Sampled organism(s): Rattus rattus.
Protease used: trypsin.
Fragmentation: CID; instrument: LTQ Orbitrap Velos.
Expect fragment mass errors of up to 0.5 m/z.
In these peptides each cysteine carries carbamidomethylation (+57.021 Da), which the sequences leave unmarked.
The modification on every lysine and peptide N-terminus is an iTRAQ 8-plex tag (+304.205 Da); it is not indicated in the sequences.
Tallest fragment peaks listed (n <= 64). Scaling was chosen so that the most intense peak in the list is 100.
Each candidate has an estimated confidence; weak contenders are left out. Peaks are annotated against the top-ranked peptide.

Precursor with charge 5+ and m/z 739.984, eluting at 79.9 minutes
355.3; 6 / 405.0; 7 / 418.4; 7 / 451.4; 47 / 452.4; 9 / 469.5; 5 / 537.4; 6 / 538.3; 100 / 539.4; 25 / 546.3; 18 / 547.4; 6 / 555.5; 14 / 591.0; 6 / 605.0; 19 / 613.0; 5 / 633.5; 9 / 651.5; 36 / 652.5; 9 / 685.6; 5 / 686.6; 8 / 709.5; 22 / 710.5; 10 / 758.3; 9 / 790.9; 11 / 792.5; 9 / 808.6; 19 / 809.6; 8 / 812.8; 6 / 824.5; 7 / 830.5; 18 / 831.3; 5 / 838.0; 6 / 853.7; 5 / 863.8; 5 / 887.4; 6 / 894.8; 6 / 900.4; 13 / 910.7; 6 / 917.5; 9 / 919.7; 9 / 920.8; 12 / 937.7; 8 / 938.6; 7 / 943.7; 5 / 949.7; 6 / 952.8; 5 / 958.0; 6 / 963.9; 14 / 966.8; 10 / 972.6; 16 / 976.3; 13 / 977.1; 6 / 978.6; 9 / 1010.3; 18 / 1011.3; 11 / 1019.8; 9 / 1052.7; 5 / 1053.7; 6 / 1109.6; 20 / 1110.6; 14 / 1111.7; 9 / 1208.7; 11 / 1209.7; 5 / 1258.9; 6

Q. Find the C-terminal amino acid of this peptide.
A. It is lysine (K).

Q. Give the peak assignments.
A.
418.4  b1
451.4  y1
452.4  y1 iso1
538.3  y2
539.4  y2 iso1
546.3  b2
555.5  b7 2+
591.0  y8 2+
605.0  b8 2+
633.5  y3-H2O
651.5  y3
652.5  y3 iso1
709.5  b3
710.5  b3 iso1
808.6  b4
809.6  b4 iso1
830.5  y20 3+
853.7  y13 2+
920.8  y23 3+
937.7  b5
943.7  b14-H2O 2+
963.9  y24 3+
1052.7  b6
1109.6  b7
1110.6  b7 iso1
1208.7  b8
1209.7  b8 iso1

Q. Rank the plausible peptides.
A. LQYVEDGVYSM(+15.99)QVASASHTESLESLLSK, probability 0.99